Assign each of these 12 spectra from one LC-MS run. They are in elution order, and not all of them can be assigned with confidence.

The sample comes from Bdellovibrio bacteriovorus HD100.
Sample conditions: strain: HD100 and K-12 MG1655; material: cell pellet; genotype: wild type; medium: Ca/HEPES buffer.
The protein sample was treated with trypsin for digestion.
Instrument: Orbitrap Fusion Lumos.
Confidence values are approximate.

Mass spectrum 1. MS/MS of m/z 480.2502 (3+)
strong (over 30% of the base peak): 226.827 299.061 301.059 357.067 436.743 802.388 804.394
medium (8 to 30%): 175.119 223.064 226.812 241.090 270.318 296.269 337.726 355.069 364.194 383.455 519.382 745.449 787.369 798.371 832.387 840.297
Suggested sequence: none found

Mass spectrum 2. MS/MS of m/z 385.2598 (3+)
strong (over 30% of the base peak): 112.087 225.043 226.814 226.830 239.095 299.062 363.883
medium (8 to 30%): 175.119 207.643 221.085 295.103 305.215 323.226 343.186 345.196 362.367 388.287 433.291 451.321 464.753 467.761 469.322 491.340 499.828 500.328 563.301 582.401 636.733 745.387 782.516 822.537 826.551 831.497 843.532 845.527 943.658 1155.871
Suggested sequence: none found

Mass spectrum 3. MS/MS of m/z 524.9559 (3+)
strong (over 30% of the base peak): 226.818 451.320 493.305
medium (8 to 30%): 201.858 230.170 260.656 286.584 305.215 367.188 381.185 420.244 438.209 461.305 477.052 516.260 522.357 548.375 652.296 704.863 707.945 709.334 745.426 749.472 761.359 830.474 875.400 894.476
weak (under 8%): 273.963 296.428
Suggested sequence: unknown

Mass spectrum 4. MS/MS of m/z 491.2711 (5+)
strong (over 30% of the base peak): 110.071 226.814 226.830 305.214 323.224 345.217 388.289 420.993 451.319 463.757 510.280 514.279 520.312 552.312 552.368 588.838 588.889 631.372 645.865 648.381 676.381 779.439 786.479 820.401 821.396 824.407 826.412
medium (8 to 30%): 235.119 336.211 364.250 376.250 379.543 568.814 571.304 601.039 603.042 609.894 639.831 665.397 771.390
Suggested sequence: unknown

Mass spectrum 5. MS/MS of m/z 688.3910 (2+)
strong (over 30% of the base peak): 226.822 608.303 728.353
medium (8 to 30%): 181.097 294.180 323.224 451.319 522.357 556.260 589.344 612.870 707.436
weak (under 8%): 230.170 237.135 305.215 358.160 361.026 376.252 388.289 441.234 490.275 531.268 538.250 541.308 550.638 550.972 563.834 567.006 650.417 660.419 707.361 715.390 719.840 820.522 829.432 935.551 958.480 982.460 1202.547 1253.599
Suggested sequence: unidentified

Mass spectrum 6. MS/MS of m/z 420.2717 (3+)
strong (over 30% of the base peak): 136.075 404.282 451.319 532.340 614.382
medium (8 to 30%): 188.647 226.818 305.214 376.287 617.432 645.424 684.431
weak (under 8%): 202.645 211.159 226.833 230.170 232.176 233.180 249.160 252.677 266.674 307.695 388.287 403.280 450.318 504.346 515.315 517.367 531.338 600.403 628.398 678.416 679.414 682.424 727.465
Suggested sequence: no confident match

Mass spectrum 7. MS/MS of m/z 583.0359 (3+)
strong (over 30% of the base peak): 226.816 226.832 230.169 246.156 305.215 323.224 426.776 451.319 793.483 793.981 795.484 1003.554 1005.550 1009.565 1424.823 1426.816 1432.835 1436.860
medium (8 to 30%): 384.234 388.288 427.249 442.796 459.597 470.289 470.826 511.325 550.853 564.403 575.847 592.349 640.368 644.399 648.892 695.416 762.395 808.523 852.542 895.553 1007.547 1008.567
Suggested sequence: [TMTpro]-K[TMTpro]DSPFLK[TMTpro] (0.40)
Marked peaks:
| m/z | ion |
|---|---|
| 451.319 | y1 |
| 564.403 | y2 |
| 808.523 | y4 |
| 895.553 | y5 |
| 852.542 | b2 |
| 426.776 | b2++ |
| 470.289 | b3++ |
| 592.349 | b5++ |
| 648.892 | b6++ |
| 305.215 | whole tag |

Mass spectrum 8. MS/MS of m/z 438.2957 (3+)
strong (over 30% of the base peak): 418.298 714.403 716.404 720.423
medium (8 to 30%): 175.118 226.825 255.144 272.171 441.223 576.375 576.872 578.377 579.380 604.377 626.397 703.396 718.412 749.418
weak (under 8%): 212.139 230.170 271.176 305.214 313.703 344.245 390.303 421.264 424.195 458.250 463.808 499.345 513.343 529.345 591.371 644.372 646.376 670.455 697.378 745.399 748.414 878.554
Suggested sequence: [TMTpro]-LIRPAAVLR (0.90)
Monoisotopic mass: 1311.8675 Da | Mass error: -1.7 ppm | From protein: Uncharacterized protein (Bd2039, Q6MLH2)
Marked peaks:
| m/z | ion |
|---|---|
| 175.118 | y1 |
| 529.345 | y5 |
| 626.397 | y6 |
| 313.703 | y6++ |
| 418.298 | b1 |
| 344.245 | b3++ |
| 463.808 | b6++ |
| 513.343 | b7++ |
| 271.176 | y2-NH3 |
| 878.554 | y8-NH3 |
| 670.455 | b3-NH3 |
| 390.303 | a1 |
| 305.214 | whole tag |

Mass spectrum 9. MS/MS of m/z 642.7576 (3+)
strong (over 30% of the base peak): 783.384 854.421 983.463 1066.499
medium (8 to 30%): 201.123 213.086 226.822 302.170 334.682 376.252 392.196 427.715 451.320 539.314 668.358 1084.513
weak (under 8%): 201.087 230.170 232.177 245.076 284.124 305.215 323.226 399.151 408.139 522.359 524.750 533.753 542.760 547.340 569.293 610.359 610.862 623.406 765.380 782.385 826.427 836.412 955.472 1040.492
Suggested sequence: unidentified

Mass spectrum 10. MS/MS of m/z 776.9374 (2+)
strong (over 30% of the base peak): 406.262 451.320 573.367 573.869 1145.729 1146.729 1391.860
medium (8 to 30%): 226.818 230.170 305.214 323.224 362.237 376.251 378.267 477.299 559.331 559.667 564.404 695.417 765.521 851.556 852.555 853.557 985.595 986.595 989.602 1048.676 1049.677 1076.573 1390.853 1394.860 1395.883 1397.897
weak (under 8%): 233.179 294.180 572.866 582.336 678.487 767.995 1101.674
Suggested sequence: [TMTpro]-ATPYSFMK[TMTpro] (0.30)
Marked peaks:
| m/z | ion |
|---|---|
| 451.320 | y1 |
| 1076.573 | y6 |
| 376.251 | b1 |
| 477.299 | b2 |
| 305.214 | whole tag |

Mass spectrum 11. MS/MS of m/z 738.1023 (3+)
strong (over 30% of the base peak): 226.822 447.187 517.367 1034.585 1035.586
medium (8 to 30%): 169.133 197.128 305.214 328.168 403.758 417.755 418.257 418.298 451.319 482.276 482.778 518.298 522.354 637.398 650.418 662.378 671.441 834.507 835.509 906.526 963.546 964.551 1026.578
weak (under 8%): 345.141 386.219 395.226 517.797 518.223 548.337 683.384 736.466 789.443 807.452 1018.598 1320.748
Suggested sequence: [TMTpro]-LSQSSVTDQILVWK[TMTpro] (0.80)
Marked peaks:
| m/z | ion |
|---|---|
| 451.319 | y1 |
| 637.398 | y2 |
| 736.466 | y3 |
| 418.298 | b1 |
| 807.452 | b5 |
| 906.526 | b6 |
| 789.443 | b5-H2O |
| 305.214 | whole tag |

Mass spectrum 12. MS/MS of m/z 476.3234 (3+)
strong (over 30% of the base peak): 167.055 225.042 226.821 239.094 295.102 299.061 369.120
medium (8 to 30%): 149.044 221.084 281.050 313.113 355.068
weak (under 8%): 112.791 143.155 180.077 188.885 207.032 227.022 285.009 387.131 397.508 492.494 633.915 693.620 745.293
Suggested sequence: not identified